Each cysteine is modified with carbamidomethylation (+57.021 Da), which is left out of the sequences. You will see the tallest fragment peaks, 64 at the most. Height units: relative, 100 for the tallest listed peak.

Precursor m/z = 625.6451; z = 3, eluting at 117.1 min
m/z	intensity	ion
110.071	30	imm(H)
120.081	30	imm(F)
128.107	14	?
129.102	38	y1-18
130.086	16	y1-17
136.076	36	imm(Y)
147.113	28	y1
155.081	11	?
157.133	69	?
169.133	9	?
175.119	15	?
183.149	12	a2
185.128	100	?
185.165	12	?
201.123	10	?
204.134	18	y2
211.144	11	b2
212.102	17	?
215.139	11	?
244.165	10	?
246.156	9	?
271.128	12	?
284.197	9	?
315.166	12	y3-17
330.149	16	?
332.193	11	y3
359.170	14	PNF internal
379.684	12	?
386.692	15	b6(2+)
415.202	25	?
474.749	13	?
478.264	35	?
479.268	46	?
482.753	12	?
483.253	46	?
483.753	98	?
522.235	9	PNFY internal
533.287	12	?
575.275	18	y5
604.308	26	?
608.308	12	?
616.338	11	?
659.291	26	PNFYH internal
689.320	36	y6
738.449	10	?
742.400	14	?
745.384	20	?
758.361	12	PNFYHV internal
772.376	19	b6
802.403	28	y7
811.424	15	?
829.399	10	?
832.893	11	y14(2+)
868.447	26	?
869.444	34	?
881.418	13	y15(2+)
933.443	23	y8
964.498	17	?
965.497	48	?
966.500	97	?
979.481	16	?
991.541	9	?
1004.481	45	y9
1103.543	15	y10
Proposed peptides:
1. LPNFYHVAMINNEQGK 70%
2. IPNFYHVAMINNEQGK 30%
The I/L forms fit the peaks equally well.
Precursor neutral mass: 1873.913 Da

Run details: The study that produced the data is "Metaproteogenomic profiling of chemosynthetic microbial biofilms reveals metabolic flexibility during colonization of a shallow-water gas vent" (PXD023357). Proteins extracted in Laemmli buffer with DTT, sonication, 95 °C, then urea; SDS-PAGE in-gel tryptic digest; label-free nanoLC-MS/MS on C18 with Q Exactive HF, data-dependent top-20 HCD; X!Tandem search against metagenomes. Sample conditions: organism: microbial mat metagenome (Epsilon- and Gammaproteobacteria); material: filamentous microbial biofilm; setting: shallow-water marine gas vent, about 3 m depth; extract: total protein, Laemmli buffer and urea, in-gel trypsin digest; method: label-free nanoLC-MS/MS, C18, Q Exactive HF, data-dependent acquisition. Enzyme: trypsin.